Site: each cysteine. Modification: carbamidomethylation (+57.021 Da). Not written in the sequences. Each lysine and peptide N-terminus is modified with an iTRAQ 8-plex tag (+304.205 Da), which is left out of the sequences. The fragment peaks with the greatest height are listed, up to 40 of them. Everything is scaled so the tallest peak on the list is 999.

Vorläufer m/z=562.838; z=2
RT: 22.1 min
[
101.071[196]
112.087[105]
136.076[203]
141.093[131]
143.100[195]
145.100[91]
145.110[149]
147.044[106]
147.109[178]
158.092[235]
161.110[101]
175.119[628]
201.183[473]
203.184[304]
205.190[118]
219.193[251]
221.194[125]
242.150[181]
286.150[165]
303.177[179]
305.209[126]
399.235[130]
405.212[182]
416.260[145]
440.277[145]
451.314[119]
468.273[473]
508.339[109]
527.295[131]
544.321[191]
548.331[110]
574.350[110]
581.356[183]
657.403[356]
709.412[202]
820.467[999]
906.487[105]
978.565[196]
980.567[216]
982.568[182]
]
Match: YIQIGAR (95%)
Calculated monoisotopic mass: 1123.6656 Da
Share of listed intensity explained: 45%
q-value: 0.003
Source protein: ATP-dependent zinc metalloprotease FtsH (ftsH, B0JL29)
Protein positions: 194-200
Species: Microcystis aeruginosa
Neutral mass: 1123.661 Da
Order taken from the database: G5-A6
Labelled peaks:
[
101.071[196] imm Q
112.087[105] imm R-NH3
136.076[203] imm Y
141.093[131] n/a
143.100[195] n/a
145.100[91] n/a
145.110[149] n/a
147.044[106] n/a
147.109[178] n/a
158.092[235] y1-NH3
161.110[101] n/a
175.119[628] y1
201.183[473] n/a
203.184[304] n/a
205.190[118] n/a
219.193[251] n/a
221.194[125] n/a
242.150[181] int IGA
286.150[165] y3-NH3
303.177[179] y3
305.209[126] n/a
399.235[130] y4-NH3
405.212[182] n/a
416.260[145] y4
440.277[145] a1
451.314[119] n/a
468.273[473] b1
508.339[109] n/a
527.295[131] y5-NH3
544.321[191] y5
548.331[110] n/a
574.350[110] n/a
581.356[183] b2
657.403[356] y6
709.412[202] b3
820.467[999] n/a
906.487[105] n/a
978.565[196] n/a
980.567[216] n/a
982.568[182] n/a
]

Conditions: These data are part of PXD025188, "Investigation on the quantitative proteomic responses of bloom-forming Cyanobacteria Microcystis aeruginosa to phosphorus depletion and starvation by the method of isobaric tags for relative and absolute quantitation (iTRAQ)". The sample was sourced from Microcystis aeruginosa. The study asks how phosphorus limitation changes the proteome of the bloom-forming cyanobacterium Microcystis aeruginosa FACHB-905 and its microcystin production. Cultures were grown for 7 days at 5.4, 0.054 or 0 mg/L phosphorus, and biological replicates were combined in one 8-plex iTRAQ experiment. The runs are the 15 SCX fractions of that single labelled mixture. Recorded for this sample: strain: FACHB-905; material: cells; medium: BG-11 with varied phosphorus; time: 7 days; mixed conditions: phosphorus 5.4 mg/L (2 replicates), 0.054 mg/L (3 replicates), 0 mg/L (3 replicates); fraction: SCX fraction 6. Digestion of the proteins employed trypsin. Fragment spectra were generated by HCD and measured on Q Exactive HF.